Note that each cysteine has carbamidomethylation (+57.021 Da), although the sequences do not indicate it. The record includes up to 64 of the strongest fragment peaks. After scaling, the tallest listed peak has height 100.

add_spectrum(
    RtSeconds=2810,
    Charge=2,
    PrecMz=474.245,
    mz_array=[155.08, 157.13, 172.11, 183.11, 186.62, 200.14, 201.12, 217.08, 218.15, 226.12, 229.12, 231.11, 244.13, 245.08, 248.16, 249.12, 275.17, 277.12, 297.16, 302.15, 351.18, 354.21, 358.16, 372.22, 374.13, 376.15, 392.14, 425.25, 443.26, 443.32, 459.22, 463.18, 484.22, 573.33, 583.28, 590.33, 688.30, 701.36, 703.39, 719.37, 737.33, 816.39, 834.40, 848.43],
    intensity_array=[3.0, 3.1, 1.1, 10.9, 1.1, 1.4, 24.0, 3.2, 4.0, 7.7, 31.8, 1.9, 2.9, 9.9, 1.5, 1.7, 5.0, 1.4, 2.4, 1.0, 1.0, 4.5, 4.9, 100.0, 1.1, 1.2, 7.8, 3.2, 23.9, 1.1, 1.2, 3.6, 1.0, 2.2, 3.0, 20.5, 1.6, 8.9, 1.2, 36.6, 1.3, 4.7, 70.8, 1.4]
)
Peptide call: IDEFAPGAK
Certainty: 99%
Competing matches: none found
Formula: C43H66N10O14
Calculated monoisotopic mass: 946.4760 Da
Matched intensity: 90%
Bonds covered: 7 of 8
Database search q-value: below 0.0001
Protein match: Acetolactate synthase (ilvB, O66759)
Protein's organism: Aquifex aeolicus
Order not fixed by the main ion series: A8-K9
Assignments: 155.08 = int(PG), 186.62 = y4^2+, 200.14 = y2-18, 201.12 = a2, 217.08 = int(DE-28), 218.15 = y2, 226.12 = int(APG), 229.12 = b2, 245.08 = int(DE), 249.12 = int(EF-28), 275.17 = y3, 277.12 = int(EF), 297.16 = int(APGA), 354.21 = y4-18, 358.16 = b3, 372.22 = y4, 374.13 = int(DEF-18), 392.14 = int(DEF), 443.26 = y5, 463.18 = int(DEFA), 590.33 = y6, 701.36 = y7-18, 719.37 = y7, 816.39 = y8-18, 834.40 = y8

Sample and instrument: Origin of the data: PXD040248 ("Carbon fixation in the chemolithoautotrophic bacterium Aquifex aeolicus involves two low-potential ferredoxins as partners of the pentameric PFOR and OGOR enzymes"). Taxonomy: Aquifex aeolicus. Sample details: strain: VF5; material: cells; medium: SME mineral medium with H2/CO2 and thiosulfate; time: late exponential phase; extract: soluble fraction. Digestion of the proteins employed trypsin. Instrument and fragmentation method: Q Exactive, HCD.